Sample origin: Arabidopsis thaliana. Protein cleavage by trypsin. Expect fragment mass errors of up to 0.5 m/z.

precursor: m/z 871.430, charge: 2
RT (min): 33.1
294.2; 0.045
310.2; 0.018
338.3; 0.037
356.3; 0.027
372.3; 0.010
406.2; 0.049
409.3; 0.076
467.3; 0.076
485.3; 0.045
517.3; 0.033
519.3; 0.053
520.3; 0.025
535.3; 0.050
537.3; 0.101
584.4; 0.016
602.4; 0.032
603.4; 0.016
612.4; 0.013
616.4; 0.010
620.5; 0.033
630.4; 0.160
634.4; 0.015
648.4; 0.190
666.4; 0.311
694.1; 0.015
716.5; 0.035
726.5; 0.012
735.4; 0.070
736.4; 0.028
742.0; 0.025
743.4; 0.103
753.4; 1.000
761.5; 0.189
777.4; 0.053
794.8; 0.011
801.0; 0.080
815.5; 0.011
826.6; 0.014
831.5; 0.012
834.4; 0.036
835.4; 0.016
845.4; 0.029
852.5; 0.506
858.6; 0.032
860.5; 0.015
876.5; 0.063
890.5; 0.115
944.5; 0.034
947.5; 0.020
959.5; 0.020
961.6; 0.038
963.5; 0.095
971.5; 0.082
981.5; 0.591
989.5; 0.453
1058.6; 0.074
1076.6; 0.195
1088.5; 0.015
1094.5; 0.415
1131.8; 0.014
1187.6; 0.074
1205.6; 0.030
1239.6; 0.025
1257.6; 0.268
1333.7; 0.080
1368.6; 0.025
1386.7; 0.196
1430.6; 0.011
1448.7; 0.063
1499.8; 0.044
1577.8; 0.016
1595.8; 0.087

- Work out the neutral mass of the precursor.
  1740.845 Da. Working: subtract the proton mass 1.00728 from the m/z, then multiply by 2.

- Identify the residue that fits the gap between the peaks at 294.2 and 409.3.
  The residue matching the gap of 115.1 is aspartate (D), residue mass 115.0.

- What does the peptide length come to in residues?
  14 residues.

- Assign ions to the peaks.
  {"y2": 294.2, "y3": 409.3, "y4": 537.3, "y5": 666.4, "y6": 753.4, "y7": 852.5, "y8": 981.5, "y9": 1094.5, "y10": 1257.6, "y11": 1386.7, "y12": 1499.8, "b3": 356.3, "b4": 485.3, "b5": 648.4, "b6": 761.5, "b7": 890.5, "b8": 989.5, "b9": 1076.6, "b10": 1205.6, "b11": 1333.7, "b12": 1448.7, "b13": 1595.8, "y4-H2O": 519.3, "y6-H2O": 735.4, "y7-H2O": 834.4, "y8-H2O": 963.5, "y10-H2O": 1239.6, "y11-H2O": 1368.6, "b3-H2O": 338.3, "b4-H2O": 467.3, "b5-H2O": 630.4, "b6-H2O": 743.4, "b8-H2O": 971.5, "b9-H2O": 1058.6, "b10-H2O": 1187.6, "b13-H2O": 1577.8, "a8": 961.6}

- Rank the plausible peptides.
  {"ELIEYLEVSEQDFK": "almost certain"}

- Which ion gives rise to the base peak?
  m/z 753.4 = y6; the last 6 residues (SEQDFK), charge 1+.

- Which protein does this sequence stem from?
  AP-1 complex subunit gamma-2 (At1g60070, Q9ZUI6), residues 388 to 401; the same sequence is also encoded elsewhere (other genes: 4).

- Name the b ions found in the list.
  b3, b4, b5, b6, b7, b8, b9, b10, b11, b12 and b13.

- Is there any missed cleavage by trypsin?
  No missed sites.